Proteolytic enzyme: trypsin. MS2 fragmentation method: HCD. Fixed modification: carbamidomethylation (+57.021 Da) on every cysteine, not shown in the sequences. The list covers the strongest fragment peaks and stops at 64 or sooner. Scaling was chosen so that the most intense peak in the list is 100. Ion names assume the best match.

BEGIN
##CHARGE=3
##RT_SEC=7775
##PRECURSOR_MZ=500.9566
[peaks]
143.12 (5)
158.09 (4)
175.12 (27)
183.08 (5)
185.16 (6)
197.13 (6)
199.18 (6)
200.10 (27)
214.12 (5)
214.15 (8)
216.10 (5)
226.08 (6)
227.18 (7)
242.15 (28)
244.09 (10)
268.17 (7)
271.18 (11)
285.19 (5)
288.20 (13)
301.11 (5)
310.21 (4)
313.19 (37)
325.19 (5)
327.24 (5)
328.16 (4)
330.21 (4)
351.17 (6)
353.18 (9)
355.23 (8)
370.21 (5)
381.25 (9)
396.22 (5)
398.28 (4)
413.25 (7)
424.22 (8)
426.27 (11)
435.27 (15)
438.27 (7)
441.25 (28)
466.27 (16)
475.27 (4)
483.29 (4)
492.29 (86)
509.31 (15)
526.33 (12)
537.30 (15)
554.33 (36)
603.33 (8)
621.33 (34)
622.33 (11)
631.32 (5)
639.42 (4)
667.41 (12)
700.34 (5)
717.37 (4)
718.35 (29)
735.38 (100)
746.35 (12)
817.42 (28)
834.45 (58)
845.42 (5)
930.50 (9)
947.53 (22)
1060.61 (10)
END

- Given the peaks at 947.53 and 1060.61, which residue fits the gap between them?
  gap=113.08; residue=leucine or isoleucine (L/I); residue mass=113.08

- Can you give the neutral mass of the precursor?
  With 1.00728 as the proton mass, (m/z − 1.00728) × 3 = 1499.848 Da.

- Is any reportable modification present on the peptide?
  No, nothing to report.

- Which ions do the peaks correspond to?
  175.12 = y1 +R, 288.20 = y2 +I, 435.27 = y3 +F, 492.29 = y4 +G, 621.33 = y5 +E, 735.38 = y6 +N, 834.45 = y7 +V, 947.53 = y8 +L, 1060.61 = y9 +I, 242.15 = b3 +AGI, 313.19 = b4 +A, 441.25 = b5 +Q, 554.33 = b6 +I, 667.41 = b7 +L, 158.09 = y1-17, 271.18 = y2-17, 475.27 = y4-17, 603.33 = y5-18, 717.37 = y6-18, 718.35 = y6-17, 817.42 = y7-17, 930.50 = y8-17, 424.22 = b5-17, 537.30 = b6-17, 214.15 = a3, 285.19 = a4, 413.25 = a5, 526.33 = a6, 639.42 = a7, 199.18 = IL-28 internal, 200.10 = AQ internal, 214.12 = VN internal, 216.10 = NE-28 internal, 226.08 = NE-18 internal, 227.18 = IL internal, 244.09 = NE internal, 301.11 = NEG internal, 355.23 = QIL internal, 370.21 = GIAQ internal, 426.27 = IAQI internal

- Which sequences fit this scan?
  AGIAQILVNEGFIR, probability 0.99

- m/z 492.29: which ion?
  m/z 492.29, ion y4, the last 4 residues (GFIR), charge 1+.

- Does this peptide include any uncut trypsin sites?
  Missed cleavages: none.

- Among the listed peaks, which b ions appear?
  b3, b4, b5, b6 and b7.